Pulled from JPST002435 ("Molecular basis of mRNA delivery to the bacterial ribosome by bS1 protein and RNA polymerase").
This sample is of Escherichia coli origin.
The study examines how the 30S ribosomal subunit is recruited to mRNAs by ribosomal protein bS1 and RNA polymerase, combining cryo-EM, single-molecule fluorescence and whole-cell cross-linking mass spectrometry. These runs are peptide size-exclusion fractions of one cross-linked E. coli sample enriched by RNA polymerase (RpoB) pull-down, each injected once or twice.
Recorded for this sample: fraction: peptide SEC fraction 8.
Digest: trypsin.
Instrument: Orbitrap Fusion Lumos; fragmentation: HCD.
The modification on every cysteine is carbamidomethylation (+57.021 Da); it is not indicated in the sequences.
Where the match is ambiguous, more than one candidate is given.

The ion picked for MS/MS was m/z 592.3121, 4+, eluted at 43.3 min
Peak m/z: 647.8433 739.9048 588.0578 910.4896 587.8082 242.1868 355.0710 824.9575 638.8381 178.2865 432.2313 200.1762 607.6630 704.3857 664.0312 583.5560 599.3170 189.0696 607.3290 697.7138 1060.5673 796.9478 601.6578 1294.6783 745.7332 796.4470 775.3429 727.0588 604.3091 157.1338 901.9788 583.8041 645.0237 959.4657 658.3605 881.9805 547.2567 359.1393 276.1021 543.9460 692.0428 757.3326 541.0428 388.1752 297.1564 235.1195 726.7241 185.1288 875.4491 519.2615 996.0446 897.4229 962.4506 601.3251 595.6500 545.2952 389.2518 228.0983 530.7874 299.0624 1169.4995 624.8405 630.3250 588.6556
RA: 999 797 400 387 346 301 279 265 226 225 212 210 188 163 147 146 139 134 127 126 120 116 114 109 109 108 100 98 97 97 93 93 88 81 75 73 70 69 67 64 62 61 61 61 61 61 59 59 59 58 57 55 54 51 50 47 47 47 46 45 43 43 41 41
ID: MGSTGIGNGIAIPHGKLEEDTLR
Certainty: 0.99
Modifications: none
Formula: C100H168N30O34S
Calculated monoisotopic mass: 2365.2060 Da
Matched intensity: 77%
Bond coverage: 16 of 22
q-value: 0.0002
Source protein: Nitrogen regulatory protein (ptsN, P69829)
Taxon: Escherichia coli
Observed mass: 2365.219 Da
Fragment matches: y11++ (647.84) | y13++ (739.90) | precursor-NH3++++ (588.06) | y17++ (910.49) | precursor-H2O++++ (587.81) | internal KL (242.19) | y15++ (824.96) | y11-H2O++ (638.84) | y11+++ (432.23) | y17+++ isotope (607.66) | y12++ (704.39) | y19+++ (664.03) | y10++ (599.32) | b2+ (189.07) | y17+++ (607.33) | y20+++ (697.71) | y9+ (1060.57) | y14++ isotope (796.95) | y11+ (1294.68) | y22+++ (745.73) | y14++ (796.45) | b9+ (775.34) | y21+++ isotope (727.06) | internal IA-CO (157.13) | y17-NH3++ (901.98) | y18+++ (645.02) | b11+ (959.47) | y16++ (881.98) | b6+ (547.26) | b4-H2O+ (359.14) | b3+ (276.10) | b9-H2O+ (757.33) | internal PH (235.12) | y21+++ (726.72) | internal IA (185.13) | y7+ (875.45) | a6+ (519.26) | y21++++ (545.30) | y3+ (389.25) | y9++ (530.79)